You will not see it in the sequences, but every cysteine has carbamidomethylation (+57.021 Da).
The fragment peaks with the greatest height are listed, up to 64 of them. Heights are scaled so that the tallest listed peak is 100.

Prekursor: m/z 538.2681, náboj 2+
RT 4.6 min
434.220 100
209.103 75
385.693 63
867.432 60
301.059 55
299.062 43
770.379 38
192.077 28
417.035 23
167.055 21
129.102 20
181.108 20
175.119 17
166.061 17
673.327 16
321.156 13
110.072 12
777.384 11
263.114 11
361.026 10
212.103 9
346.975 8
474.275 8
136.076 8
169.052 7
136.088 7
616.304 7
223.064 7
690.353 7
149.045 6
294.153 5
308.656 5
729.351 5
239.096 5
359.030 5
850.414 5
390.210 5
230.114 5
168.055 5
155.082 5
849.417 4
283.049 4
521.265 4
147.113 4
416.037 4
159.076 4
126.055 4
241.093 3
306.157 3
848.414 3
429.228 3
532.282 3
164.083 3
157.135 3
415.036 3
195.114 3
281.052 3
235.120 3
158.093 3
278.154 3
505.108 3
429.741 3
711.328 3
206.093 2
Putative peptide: AHPPGPEQSR (99%)
Mods: none
Chemical formula: C45H70N16O15
Error: +0.9 ppm
Matched intensity: 52%
Bond coverage: 6 of 9
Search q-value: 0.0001
Protein match: Uncharacterized protein (CHLRE_14g612250v5, A0A2K3CXB9)
Precursor neutral mass: 1074.522 Da
Stretches of unproven order: A1-H2, P6-E7, Q8-S9
Fragment matches: 110.072 -> imm. H; 155.082 -> internal PG; 158.093 -> y1-NH3; 175.119 -> y1; 181.108 -> a2; 195.114 -> internal PP; 209.103 -> b2; 235.120 -> internal HP; 306.157 -> b3; 308.656 -> y5 2+; 385.693 -> y7 2+; 390.210 -> y3; 434.220 -> y8 2+; 616.304 -> y5; 673.327 -> y6; 770.379 -> y7; 849.417 -> y8-H2O; 850.414 -> y8-H2O isotope; 867.432 -> y8

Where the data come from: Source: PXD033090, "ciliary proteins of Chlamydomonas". organism=Chlamydomonas reinhardtii. Sample conditions: strain: 21gr (CC-1690, mt+); genotype: wild type; material: cilia. Proteolytic enzyme: trypsin. Acquisition: HCD on Q Exactive HF.